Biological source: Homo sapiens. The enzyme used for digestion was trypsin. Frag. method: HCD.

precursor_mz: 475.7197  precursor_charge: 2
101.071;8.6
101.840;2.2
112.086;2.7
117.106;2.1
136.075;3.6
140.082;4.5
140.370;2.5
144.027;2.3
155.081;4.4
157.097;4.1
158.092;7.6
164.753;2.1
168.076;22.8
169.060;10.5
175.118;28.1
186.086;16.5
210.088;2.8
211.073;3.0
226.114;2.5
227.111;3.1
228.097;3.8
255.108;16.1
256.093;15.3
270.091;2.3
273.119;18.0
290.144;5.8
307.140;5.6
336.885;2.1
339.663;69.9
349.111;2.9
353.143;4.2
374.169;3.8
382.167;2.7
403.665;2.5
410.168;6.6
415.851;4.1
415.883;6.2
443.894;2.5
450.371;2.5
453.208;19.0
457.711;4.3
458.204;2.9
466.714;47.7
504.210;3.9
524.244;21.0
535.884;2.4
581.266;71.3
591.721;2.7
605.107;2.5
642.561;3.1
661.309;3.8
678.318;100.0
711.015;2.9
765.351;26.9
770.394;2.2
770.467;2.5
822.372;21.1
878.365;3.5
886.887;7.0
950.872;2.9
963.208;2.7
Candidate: QGSPGAYDR
How sure: 0.99
Modifications: none; Formula: C39H59N13O15; Calculated mass: 949.4254 Da; Bond coverage: 8 of 8; Source protein: NEDD4-like E3 ubiquitin-protein ligase WWP2 (WWP2, O00308); Residues: 485-493; Observed mass: 949.425 Da; Order not fixed by the main ion series: none
Assigned peaks:
175.12,y1
290.14,y2
453.21,y3
524.24,y4
581.27,y5
678.32,y6
339.66,y6++
765.35,y7
822.37,y8
186.09,b2
273.12,b3
374.17,y7-H2O++
168.08,b2-H2O
169.06,b2-NH3
255.11,b3-H2O
256.09,b3-NH3
353.14,b4-NH3
410.17,b5-NH3
101.07,a1
158.09,a2
466.71,precursor-H2O++
155.08,int PG
504.21,int PGAYD
112.09,Imm-R-NH3
136.08,Imm-Y